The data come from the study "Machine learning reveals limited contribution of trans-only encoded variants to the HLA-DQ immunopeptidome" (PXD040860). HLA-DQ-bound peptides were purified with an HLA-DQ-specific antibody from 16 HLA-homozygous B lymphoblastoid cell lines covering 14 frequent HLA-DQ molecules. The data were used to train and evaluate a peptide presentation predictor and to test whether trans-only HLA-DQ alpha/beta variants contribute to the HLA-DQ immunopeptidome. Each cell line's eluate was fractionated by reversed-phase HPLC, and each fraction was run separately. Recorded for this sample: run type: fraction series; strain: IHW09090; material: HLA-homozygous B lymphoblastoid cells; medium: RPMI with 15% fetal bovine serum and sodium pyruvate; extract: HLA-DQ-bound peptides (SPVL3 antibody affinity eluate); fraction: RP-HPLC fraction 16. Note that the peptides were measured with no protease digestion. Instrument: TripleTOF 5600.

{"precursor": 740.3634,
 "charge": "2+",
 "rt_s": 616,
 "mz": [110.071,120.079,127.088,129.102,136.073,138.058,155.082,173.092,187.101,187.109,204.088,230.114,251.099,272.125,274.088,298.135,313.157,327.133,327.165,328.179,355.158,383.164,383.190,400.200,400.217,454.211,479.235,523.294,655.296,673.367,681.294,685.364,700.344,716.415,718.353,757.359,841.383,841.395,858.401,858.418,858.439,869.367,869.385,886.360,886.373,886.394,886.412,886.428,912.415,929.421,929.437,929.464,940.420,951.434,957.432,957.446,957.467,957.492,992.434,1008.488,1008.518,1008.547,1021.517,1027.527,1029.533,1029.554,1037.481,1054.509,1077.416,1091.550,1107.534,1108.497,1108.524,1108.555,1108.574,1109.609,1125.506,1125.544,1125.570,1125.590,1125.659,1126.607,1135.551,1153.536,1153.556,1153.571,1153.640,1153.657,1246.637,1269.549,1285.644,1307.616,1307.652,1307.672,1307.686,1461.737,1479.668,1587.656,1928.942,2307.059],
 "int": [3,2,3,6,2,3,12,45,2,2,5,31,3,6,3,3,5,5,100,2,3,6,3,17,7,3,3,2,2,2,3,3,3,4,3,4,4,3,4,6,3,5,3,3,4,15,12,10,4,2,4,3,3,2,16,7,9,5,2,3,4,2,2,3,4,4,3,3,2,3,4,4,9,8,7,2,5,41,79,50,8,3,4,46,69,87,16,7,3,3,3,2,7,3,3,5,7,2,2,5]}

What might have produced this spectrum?
1. RGADAAGTGEAPVPGPG (prob. 0.99)

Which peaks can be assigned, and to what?
155.08 = y2-H2O; 173.09 = y2; 230.11 = y3; 327.17 = y4; 383.16 = b4-NH3; 400.20 = b4; 454.21 = b5-NH3; 523.29 = y6; 700.34 = b8; 757.36 = b9; 858.40 = a10; 869.37 = b10-NH3; 886.39 = b10; 929.44 = a11; 940.42 = b11-NH3; 957.43 = b11; 1037.48 = b12-NH3; 1054.51 = b12; 1125.57 = a13; 1135.55 = b13-H2O; 1153.56 = b13; 1307.62 = b15

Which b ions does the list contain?
b4, b8, b9, b10, b11, b12, b13 and b15.

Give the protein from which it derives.
Immunoglobulin mu Fc receptor (FCMR, O60667), residues 323 to 339.